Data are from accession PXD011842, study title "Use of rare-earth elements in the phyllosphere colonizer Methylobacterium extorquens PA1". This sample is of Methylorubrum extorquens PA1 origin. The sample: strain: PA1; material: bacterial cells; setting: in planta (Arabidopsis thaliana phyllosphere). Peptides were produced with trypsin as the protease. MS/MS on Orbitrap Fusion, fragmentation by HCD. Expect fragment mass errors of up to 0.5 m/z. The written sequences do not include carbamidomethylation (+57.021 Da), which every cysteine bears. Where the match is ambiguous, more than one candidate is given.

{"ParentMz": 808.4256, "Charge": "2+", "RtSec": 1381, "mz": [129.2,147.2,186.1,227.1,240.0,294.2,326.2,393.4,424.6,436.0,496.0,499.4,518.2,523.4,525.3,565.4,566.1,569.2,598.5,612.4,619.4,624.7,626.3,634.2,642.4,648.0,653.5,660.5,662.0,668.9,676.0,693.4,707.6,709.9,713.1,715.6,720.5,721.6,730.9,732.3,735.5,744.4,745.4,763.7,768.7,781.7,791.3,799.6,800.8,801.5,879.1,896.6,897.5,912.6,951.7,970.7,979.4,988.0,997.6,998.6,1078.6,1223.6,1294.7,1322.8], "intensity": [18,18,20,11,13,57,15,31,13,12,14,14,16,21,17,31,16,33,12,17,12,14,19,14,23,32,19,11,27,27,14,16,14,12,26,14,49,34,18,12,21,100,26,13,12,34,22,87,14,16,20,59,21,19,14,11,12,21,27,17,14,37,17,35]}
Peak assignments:
y1 +K	147.2
y2 +F	294.2
y3 +V	393.4
y5 +PE	619.4
y6 +T	720.5
y9 +KDD	1078.6
b2 +GQ	186.1
b7	781.7
b8 +D	896.6
b9 +T	997.6
b11 +PE	1223.6
b12 +V	1322.8
y1-H2O	129.2
b9-H2O	979.4
precursor-H2O++	799.6
b8 isotope	897.5
b9 isotope	998.6
Sequence: GQPVRKDDTPEVFK
Probability correct: 0.99
Other contenders: n/a
Modifications: none; Calculated monoisotopic mass: 1614.8366 Da; Precursor mass error: +0.0 ppm; Intensity explained: 37%; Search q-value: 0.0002; Neutral mass: 1614.837 Da; Order taken from the database: G1-Q2, P3-R5, K6-D7, P10-E11